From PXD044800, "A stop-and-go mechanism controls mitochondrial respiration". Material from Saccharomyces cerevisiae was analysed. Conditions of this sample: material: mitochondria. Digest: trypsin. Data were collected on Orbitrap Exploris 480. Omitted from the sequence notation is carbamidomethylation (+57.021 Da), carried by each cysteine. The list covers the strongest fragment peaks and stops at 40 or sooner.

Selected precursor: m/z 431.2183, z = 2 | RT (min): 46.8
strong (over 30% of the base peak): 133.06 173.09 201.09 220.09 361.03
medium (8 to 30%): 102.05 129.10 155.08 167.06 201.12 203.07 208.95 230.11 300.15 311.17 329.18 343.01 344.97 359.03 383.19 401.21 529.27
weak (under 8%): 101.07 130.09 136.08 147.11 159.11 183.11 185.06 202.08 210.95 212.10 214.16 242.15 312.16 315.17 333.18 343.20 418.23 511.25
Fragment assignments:
133.06	y(1) +N
220.09	y(2) +S
333.18	y(3) +I
173.09	b(2) +TA
202.08	y(2)-H2O
203.07	y(2)-NH3
315.17	y(3)-H2O
155.08	b(2)-H2O
383.19	b(4)-NH3
511.25	b(5)-H2O
102.05	imm E
Suggested sequence: TANLEISN 98%
Elemental formula: C35H60N10O15
Explained intensity: 40%
Cleavages seen: 4 of 7
Protein match: Separin (ESP1, Q03018)
Position in protein: 448-455
Neutral mass: 860.422 Da
Specificity: one end was not made by the enzyme